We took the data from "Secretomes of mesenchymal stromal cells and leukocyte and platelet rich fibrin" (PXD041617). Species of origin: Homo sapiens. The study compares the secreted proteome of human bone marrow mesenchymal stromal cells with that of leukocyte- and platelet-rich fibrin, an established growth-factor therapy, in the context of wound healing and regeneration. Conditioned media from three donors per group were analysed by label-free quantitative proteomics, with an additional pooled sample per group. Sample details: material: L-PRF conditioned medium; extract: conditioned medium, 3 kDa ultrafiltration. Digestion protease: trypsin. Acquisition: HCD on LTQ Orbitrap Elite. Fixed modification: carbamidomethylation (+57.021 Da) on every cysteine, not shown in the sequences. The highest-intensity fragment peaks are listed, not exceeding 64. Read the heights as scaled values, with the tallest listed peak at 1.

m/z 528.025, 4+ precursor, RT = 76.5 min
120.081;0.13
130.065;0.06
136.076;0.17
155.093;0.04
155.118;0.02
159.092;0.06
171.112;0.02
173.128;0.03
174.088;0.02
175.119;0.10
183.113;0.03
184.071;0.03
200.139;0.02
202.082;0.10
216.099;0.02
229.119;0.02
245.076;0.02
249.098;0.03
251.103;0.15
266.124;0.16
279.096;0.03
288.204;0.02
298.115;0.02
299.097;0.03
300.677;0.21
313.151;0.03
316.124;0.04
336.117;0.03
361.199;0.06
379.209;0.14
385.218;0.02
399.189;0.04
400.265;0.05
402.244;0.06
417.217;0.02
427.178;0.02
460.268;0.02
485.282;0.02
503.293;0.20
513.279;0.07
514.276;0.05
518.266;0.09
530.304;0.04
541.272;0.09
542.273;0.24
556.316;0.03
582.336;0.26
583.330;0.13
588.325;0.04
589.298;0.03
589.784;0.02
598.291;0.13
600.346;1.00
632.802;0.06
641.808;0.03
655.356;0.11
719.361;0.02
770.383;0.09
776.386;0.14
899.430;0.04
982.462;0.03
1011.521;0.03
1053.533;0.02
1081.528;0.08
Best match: HQLYIDET[Dehydrated]VNSNIPTNLR - 85%; other - 15%
Formula: C92H145N27O30
Backbone bonds with an ion: 15 of 17
From protein: Fibrinogen beta chain (FGB, P02675)
Protein's organism: Homo sapiens
Stretches of unproven order: H1-Q2, N12-I13
Annotation: 600.346 y5 | 582.336 y5-H2O | 542.273 b4 | 300.677 y5++ | 503.293 y4 | 136.076 imm. Y | 266.124 b2 | 379.209 b3 | 598.291 b10++ | 655.356 b5 | 202.082 int NS | 175.119 y1 | 541.272 b9++ | 770.383 b6 | 1081.528 b9 | 402.244 y3 | 632.802 b11-H2O++ | 361.199 b3-H2O | 514.276 a4 | 899.430 b7 | 316.124 int NSN | 249.098 b2-NH3 | 1011.521 y9-NH3 | 982.462 b8 | 641.808 b11++ | 313.151 int PTN | 184.071 int NS-H2O | 183.113 int T[Dehydrated]V | 245.076 int DE | 385.218 y3-NH3 | 1053.533 a9 | 298.115 int NSN-H2O | 155.118 int T[Dehydrated]V-CO | 288.204 y2 | 174.088 int NS-CO | 485.282 y4-H2O | 216.099 int TN | 229.119 int ID